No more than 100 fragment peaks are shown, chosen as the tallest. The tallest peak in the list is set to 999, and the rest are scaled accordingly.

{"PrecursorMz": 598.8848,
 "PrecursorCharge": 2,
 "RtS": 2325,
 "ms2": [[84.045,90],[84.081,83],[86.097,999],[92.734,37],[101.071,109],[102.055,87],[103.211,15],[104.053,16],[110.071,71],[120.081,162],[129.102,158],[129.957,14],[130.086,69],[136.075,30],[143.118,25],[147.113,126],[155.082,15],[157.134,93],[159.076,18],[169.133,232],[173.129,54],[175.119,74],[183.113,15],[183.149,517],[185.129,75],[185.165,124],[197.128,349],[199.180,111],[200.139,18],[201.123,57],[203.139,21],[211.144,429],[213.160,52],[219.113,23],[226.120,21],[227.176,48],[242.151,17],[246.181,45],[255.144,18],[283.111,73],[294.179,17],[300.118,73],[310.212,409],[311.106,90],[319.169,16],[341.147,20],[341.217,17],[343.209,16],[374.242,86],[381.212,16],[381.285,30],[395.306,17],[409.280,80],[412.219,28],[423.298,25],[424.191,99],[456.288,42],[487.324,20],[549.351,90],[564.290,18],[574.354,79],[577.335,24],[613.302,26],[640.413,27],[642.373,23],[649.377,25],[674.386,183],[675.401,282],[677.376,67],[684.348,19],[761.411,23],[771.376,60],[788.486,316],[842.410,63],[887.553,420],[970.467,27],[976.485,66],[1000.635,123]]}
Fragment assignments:
* 147.113 = y1 +K
* 246.181 = y2 +V
* 374.242 = y4 +GA
* 487.324 = y5 +L
* 574.354 = y6 +S
* 675.401 = y7 +T
* 788.486 = y8 +I
* 887.553 = y9 +V
* 1000.635 = y10 +I
* 549.351 = y11 2+ +P
* 197.128 = b2 +VP
* 310.212 = b3 +I
* 409.280 = b4 +V
* 129.102 = y1-H2O
* 130.086 = y1-NH3
* 169.133 = a2
* 381.285 = a4
* 173.129 = int SL-CO
* 183.113 = int SL-H2O
* 183.149 = int PI-CO
* 185.165 = int IV-CO
* 201.123 = int SL
* 211.144 = int PI
* 213.160 = int IV
* 242.151 = int LGA
* 341.217 = int LGAV
* 423.298 = int PIVI
* 84.081 = K-NH3 immonium
* 86.097 = L/I immonium
Peptide: VPIVITSLGAVK (0.99)
Formula: C56H101N13O15
Calculated mass: 1195.7540 Da
Matched intensity: 69%
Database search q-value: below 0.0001
Neutral mass: 1195.755 Da
Order not shown by the fragments: G9-A10

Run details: Proteolysis: trypsin. The data come from Q Exactive.